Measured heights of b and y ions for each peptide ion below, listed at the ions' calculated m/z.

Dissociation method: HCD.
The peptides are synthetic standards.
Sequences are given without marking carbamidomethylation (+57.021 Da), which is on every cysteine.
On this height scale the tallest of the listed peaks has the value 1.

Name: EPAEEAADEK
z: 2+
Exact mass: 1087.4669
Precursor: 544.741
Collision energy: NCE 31
M/Z & Relative & label \\
147.113 & 0.47 & y(1) \\
227.103 & 0.42 & b(2) \\
276.155 & 0.50 & y(2) \\
298.140 & 0.13 & b(3) \\
391.182 & 0.29 & y(3) \\
462.219 & 0.35 & y(4) \\
480.219 & 0.17 & y(9) 2+ \\
533.257 & 0.78 & y(5) \\
662.299 & 1.00 & y(6) \\
791.342 & 0.35 & y(7) \\
862.379 & 0.63 & y(8) \\

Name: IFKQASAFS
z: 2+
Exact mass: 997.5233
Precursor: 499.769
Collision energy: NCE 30
M/Z & Relative & label \\
106.050 & 0.63 & y(1) \\
253.118 & 0.82 & y(2) \\
261.160 & 0.22 & b(2) \\
338.195 & 0.07 & b(6) 2+ \\
373.713 & 0.10 & b(7) 2+ \\
447.248 & 0.04 & b(8) 2+ \\
517.313 & 0.10 & b(4) \\
588.350 & 0.19 & b(5) \\
675.382 & 0.13 & b(6) \\
738.378 & 0.96 & y(7) \\
746.420 & 1.00 & b(7) \\
885.446 & 0.68 & y(8) \\
893.488 & 0.09 & b(8) \\

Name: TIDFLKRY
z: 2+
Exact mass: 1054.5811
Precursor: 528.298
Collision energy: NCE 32
M/Z & Relative & label \\
182.081 & 0.39 & y(1) \\
215.139 & 0.18 & b(2) \\
330.166 & 0.11 & b(3) \\
338.182 & 0.04 & y(2) \\
363.719 & 0.06 & y(5) 2+ \\
421.232 & 0.17 & y(6) 2+ \\
466.277 & 0.10 & y(3) \\
477.234 & 0.02 & b(4) \\
477.774 & 0.09 & y(7) 2+ \\
579.361 & 0.15 & y(4) \\
726.430 & 0.29 & y(5) \\
841.457 & 1.00 & y(6) \\
954.541 & 0.04 & y(7) \\

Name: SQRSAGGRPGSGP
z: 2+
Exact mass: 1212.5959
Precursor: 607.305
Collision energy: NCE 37
M/Z & Relative & label \\
116.071 & 0.40 & y(1) \\
173.092 & 0.50 & y(2) \\
216.098 & 0.44 & b(2) \\
260.124 & 0.10 & y(3) \\
372.199 & 0.36 & b(3) \\
400.710 & 0.43 & b(8) 2+ \\
414.198 & 0.63 & y(5) \\
477.747 & 0.07 & b(10) 2+ \\
499.760 & 0.24 & y(11) 2+ \\
521.263 & 0.07 & b(11) 2+ \\
530.268 & 0.13 & b(5) \\
549.774 & 0.12 & b(12) 2+ \\
627.321 & 0.19 & y(7) \\
644.311 & 0.07 & b(7) \\
684.342 & 0.52 & y(8) \\
755.379 & 0.60 & y(9) \\
842.411 & 1.00 & y(10) \\

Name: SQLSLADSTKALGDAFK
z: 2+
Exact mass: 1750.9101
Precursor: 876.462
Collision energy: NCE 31
M/Z & Relative & label \\
147.113 & 0.15 & y(1) \\
216.098 & 1.00 & b(2) \\
294.181 & 0.17 & y(2) \\
329.182 & 0.23 & b(3) \\
365.218 & 0.13 & y(3) \\
416.214 & 0.16 & b(4) \\
480.245 & 0.04 & y(4) \\
537.267 & 0.16 & y(5) \\
576.798 & 0.03 & y(11) 2+ \\
600.335 & 0.03 & b(6) \\
650.351 & 0.13 & y(6) \\
668.859 & 0.06 & y(13) 2+ \\
712.375 & 0.14 & y(14) 2+ \\
721.388 & 0.20 & y(7) \\
768.917 & 0.20 & y(15) 2+ \\
849.483 & 0.07 & y(8) \\
950.531 & 0.07 & y(9) \\
1037.563 & 0.19 & y(10) \\
1102.574 & 0.08 & b(11) \\
1152.589 & 0.30 & y(11) \\
1215.658 & 0.04 & b(12) \\
1223.627 & 0.38 & y(12) \\
1336.711 & 0.20 & y(13) \\
1423.743 & 0.22 & y(14) \\
1536.827 & 0.11 & y(15) \\

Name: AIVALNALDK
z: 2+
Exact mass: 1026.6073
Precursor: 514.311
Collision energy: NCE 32
M/Z & Relative & label \\
147.113 & 0.03 & y(1) \\
185.128 & 0.79 & b(2) \\
262.140 & 0.11 & y(2) \\
284.197 & 0.21 & b(3) \\
337.198 & 0.02 & y(6) 2+ \\
355.234 & 0.07 & b(4) \\
375.224 & 0.10 & y(3) \\
422.250 & 0.03 & y(8) 2+ \\
446.261 & 0.11 & y(4) \\
560.304 & 0.24 & y(5) \\
582.361 & 0.03 & b(6) \\
673.388 & 0.48 & y(6) \\
744.425 & 0.84 & y(7) \\
843.493 & 1.00 & y(8) \\

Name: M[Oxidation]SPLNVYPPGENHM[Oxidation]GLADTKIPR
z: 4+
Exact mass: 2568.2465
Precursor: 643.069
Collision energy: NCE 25
M/Z & Relative & label \\
235.075 & 0.17 & b(2) \\
272.172 & 0.02 & y(2) \\
307.703 & 0.16 & y(5) 2+ \\
385.256 & 0.03 & y(3) \\
445.212 & 0.04 & b(4) \\
551.279 & 0.04 & y(15) 3+ \\
559.254 & 0.08 & b(5) \\
583.630 & 1.00 & y(16) 3+ \\
614.398 & 0.03 & y(5) \\
627.835 & 0.03 & y(11) 2+ \\
637.984 & 0.25 & y(17) 3+ \\
658.323 & 0.46 & b(6) \\
671.007 & 0.02 & y(18) 3+ \\
684.856 & 0.02 & y(12) 2+ \\
709.021 & 0.03 & y(19) 3+ \\
749.378 & 0.01 & y(13) 2+ \\
777.888 & 0.04 & y(14) 2+ \\
779.067 & 0.21 & y(21) 3+ \\
800.462 & 0.01 & y(7) \\
808.078 & 0.02 & y(22) 3+ \\
821.386 & 0.15 & b(7) \\
826.415 & 0.43 & y(15) 2+ \\
874.941 & 0.84 & y(16) 2+ \\
956.473 & 0.10 & y(17) 2+ \\
1063.028 & 0.02 & y(19) 2+ \\